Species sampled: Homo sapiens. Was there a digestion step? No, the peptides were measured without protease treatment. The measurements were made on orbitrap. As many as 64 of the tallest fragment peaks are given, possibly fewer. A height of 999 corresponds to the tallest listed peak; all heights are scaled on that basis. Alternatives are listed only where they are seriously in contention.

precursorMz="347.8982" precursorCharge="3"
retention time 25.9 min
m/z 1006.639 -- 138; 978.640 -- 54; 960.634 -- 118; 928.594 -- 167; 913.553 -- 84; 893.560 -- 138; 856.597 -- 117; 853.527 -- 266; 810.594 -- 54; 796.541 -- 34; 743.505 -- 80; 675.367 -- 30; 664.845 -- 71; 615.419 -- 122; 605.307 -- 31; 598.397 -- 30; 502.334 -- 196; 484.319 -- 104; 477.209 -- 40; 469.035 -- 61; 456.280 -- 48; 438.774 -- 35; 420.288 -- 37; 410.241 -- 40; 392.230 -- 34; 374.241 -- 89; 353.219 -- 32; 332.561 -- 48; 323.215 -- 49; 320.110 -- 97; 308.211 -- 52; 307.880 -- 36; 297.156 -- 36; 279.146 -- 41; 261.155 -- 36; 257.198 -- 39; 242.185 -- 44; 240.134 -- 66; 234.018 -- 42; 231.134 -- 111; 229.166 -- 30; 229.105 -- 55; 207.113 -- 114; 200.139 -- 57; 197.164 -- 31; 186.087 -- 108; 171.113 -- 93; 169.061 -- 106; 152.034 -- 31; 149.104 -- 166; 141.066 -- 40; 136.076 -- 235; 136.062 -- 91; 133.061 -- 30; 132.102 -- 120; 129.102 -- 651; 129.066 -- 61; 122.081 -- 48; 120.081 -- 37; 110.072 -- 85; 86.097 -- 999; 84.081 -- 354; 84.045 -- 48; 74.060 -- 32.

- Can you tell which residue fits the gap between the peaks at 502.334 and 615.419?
  The gap equals 113.085 and corresponds to leucine or isoleucine (L/I), which has a residue mass of 113.084.

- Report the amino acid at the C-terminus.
  L/I, that is, leucine or isoleucine.

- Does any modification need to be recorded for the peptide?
  No, none.

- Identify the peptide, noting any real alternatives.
  1. GQKIIKKNL (confidence 90%)
2. QGKLLRTIL (confidence 5%)

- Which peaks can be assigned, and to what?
  84.045 imm(Q-17); 84.081 imm(K-17); 86.097 imm(L/I); 132.102 y1; 169.061 b2-17; 186.087 b2; 297.156 b3-17; 308.211 y5^2; 374.241 y3; 410.241 b4-17; 420.288 y7-17^2; 484.319 y8-17^2; 502.334 y4; 598.397 y5-17; 615.419 y5; 796.541 b7; 856.597 y7; 893.560 b8-17